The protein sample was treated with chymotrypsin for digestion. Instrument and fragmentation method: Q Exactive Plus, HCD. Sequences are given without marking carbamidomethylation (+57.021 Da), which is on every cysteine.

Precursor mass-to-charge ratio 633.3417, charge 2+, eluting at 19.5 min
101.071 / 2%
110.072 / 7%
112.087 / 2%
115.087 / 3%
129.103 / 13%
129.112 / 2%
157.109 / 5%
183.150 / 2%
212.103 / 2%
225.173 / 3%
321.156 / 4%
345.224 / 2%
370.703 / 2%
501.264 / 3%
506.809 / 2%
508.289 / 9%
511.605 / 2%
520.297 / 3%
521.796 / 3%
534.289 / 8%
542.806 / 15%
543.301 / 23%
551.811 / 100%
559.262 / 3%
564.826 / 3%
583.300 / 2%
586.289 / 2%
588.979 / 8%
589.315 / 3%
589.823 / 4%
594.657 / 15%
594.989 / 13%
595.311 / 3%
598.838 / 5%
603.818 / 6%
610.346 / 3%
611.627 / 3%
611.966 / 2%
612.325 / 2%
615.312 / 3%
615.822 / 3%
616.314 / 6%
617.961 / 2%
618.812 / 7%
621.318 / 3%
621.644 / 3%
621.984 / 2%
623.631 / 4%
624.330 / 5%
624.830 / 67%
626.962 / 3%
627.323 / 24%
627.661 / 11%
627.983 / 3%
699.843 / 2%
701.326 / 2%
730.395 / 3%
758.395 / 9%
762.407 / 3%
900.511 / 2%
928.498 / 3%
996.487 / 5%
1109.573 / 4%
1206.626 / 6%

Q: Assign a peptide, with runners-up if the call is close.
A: RLACKEAVRY (99%)

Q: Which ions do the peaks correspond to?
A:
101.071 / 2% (none)
110.072 / 7% (none)
112.087 / 2% (imm R-NH3)
115.087 / 3% (none)
129.103 / 13% (none)
129.112 / 2% (a1)
157.109 / 5% (none)
183.150 / 2% (none)
212.103 / 2% (none)
225.173 / 3% (none)
321.156 / 4% (y2-NH3)
345.224 / 2% (none)
370.703 / 2% (b6-H2O++)
501.264 / 3% (b4)
506.809 / 2% (none)
508.289 / 9% (y4)
511.605 / 2% (none)
520.297 / 3% (none)
521.796 / 3% (none)
534.289 / 8% (b9-NH3++)
542.806 / 15% (b9++)
543.301 / 23% (none)
551.811 / 100% (none)
559.262 / 3% (none)
564.826 / 3% (none)
583.300 / 2% (none)
586.289 / 2% (none)
588.979 / 8% (none)
589.315 / 3% (none)
589.823 / 4% (none)
594.657 / 15% (none)
594.989 / 13% (none)
595.311 / 3% (none)
598.838 / 5% (none)
603.818 / 6% (none)
610.346 / 3% (none)
611.627 / 3% (none)
611.966 / 2% (none)
612.325 / 2% (b5-NH3)
615.312 / 3% (none)
615.822 / 3% (none)
616.314 / 6% (none)
617.961 / 2% (none)
618.812 / 7% (none)
621.318 / 3% (none)
621.644 / 3% (none)
621.984 / 2% (none)
623.631 / 4% (none)
624.330 / 5% (parent-H2O++)
624.830 / 67% (parent-NH3++)
626.962 / 3% (none)
627.323 / 24% (none)
627.661 / 11% (none)
627.983 / 3% (none)
699.843 / 2% (none)
701.326 / 2% (none)
730.395 / 3% (none)
758.395 / 9% (b6)
762.407 / 3% (none)
900.511 / 2% (a8)
928.498 / 3% (b8)
996.487 / 5% (y8)
1109.573 / 4% (y9)
1206.626 / 6% (none)

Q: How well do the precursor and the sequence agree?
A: The computed m/z is 633.3428; the error is therefore -1.7 ppm.

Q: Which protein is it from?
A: T-complex protein 1 subunit alpha (TCP1, P17987), residues 122 to 131.

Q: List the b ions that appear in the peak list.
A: b4, b6, b8 and b9.